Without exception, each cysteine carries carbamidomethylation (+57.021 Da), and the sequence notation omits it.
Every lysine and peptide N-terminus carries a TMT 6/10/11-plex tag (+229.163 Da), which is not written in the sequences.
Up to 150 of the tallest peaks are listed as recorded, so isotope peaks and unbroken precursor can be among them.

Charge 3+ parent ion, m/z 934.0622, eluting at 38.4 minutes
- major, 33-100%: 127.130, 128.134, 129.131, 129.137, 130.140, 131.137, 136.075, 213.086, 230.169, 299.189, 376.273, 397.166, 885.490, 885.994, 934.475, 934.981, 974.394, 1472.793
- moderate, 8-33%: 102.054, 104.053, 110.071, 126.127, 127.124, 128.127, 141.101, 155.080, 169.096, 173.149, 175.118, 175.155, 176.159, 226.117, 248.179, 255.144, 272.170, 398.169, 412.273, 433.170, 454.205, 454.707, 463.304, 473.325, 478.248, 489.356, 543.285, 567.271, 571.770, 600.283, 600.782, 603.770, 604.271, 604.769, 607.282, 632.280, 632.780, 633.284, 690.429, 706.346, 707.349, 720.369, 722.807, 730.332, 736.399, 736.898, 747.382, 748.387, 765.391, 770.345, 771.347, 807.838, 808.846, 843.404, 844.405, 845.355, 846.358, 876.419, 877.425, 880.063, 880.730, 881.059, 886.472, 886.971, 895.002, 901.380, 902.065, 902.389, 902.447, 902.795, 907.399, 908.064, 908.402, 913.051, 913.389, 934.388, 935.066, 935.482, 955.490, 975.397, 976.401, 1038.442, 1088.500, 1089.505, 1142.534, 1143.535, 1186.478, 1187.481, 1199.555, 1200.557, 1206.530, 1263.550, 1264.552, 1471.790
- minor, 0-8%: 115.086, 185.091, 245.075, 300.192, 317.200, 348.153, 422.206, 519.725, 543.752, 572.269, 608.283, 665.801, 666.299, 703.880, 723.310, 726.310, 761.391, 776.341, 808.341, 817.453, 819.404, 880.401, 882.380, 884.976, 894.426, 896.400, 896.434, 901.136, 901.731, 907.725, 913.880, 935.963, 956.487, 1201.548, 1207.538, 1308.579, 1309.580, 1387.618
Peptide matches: {"S(+79.97)LGYDEPDYGMGPAMHYSTM(+15.99)PR": "99%"}
Modified residues: phosphorylation on S1 and oxidation on M20; Elemental formula: C115[13C]4H176N28[15N]O41PS3; Calculated monoisotopic mass: 2799.1583 Da; Error: +2.3 ppm; Bond coverage: 15 of 21; From protein: Catenin delta-1 isoform X1 (ctnnd1, A0A8M9Q686); Position in protein: 267-288; Order taken from the database: L2-G3, P7-D8, G10-M11, P13-A14, S18-M20
Assignments:
- 175.118: y1
- 272.170: y2
- 607.282: y5
- 770.345: y6
- 907.399: y7
- 454.205: y7 2+
- 1038.442: y8
- 519.725: y8 2+
- 1206.530: y10
- 603.770: y10 2+
- 1263.550: y11
- 632.280: y11 2+
- 726.310: y13 2+
- 807.838: y14 2+
- 397.166: b1
- 567.271: b3
- 730.332: b4
- 845.355: b5
- 974.394: b6
- 1186.478: b8
- 255.144: y2-NH3
- 543.285: y5-CH4SO
- 706.346: y6-CH4SO
- 843.404: y7-CH4SO
- 422.206: y7-CH4SO 2+
- 1142.534: y10-CH4SO
- 571.770: y10-CH4SO 2+
- 1199.555: y11-CH4SO
- 600.283: y11-CH4SO 2+
- 1387.618: y13-CH4SO
- 412.273: b2-H3PO4
- 747.382: b5-H3PO4
- 876.419: b6-H3PO4
- 1088.500: b8-H3PO4
- 1308.579: b10-H3PO4
- 226.117: int(GPA)
- 433.170: int(PDYG)
- 102.054: E immonium
- 104.053: M immonium
- 110.071: H immonium
- 136.075: Y immonium
- 230.169: cleaved tag
- 126.127: reporter
- 127.124: reporter
- 127.130: reporter
- 128.127: reporter
- 128.134: reporter
- 129.131: reporter
- 129.137: reporter
- 130.140: reporter
- 131.137: reporter
- 398.169: b1 13C
- 454.707: y7 2+ 13C
- 572.269: y10-CH4SO 2+ 13C
- 600.782: y11-CH4SO 2+ 13C
- 604.271: y10 2+ 13C
- 604.769: y10 2+ 13C2
- 608.283: y5 13C
- 632.780: y11 2+ 13C
- 633.284: y11 2+ 13C2
- 707.349: y6-CH4SO 13C
- 748.387: b5-H3PO4 13C
- 771.347: y6 13C
- 808.341: y14 2+ 13C
- 808.846: y14 2+ 13C2
- 844.405: y7-CH4SO 13C
- 846.358: b5 13C
- 877.425: b6-H3PO4 13C
- 908.402: y7 13C
- 975.397: b6 13C
- 976.401: b6 13C2
- 1089.505: b8-H3PO4 13C
- 1143.535: y10-CH4SO 13C
- 1187.481: b8 13C
- 1200.557: y11-CH4SO 13C
- 1207.538: y10 13C
- 1264.552: y11 13C
- 1309.580: b10-H3PO4 13C

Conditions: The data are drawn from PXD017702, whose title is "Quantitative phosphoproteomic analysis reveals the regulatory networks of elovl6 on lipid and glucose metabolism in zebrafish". Sample source (organism): Danio rerio. Sample details: material: liver; extract: IMAC phosphopeptide enrichment; tmt mix: wild type and elovl6 knockout livers. The digesting enzyme was trypsin. Fragmentation: HCD; instrument: Q Exactive Plus.